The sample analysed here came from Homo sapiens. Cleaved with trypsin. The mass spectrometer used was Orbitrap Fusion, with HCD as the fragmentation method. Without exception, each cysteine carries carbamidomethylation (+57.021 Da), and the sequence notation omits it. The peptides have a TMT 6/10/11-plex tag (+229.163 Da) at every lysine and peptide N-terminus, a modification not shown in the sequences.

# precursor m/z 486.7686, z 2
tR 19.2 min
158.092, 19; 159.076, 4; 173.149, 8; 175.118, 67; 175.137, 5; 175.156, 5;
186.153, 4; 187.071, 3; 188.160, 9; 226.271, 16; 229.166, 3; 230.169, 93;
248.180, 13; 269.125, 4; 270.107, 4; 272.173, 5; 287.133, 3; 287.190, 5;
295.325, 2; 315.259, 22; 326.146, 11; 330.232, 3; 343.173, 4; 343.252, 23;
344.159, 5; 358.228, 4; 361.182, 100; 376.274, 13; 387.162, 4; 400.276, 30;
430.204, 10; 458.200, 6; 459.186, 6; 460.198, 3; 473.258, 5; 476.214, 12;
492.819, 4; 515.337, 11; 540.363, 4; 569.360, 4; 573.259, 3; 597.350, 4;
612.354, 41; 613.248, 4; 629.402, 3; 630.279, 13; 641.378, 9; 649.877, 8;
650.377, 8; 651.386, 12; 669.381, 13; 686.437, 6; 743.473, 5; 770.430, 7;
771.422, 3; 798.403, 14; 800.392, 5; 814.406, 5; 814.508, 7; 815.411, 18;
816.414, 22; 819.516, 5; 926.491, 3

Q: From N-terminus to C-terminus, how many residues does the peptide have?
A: 7 residues long.

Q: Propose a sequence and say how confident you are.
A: LGPN(deam)GER (prob. 0.99)

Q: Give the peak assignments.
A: {"y1-NH3": 158.092, "internal GE-CO": 159.076, "y1": 175.118, "internal GE": 187.071, "tag ion": 230.169, "internal GPN(deam)": 270.107, "y5^2": 287.133, "a1": 315.259, "y3-H2O": 343.173, "b1": 343.252, "y3-NH3": 344.159, "y3": 361.182, "b2": 400.276, "y4-H2O": 458.200, "y4-NH3": 459.186, "y4": 476.214, "y5": 573.259, "b4": 612.354, "y6-NH3": 613.248, "y6": 630.279, "a5": 641.378, "b5": 669.381}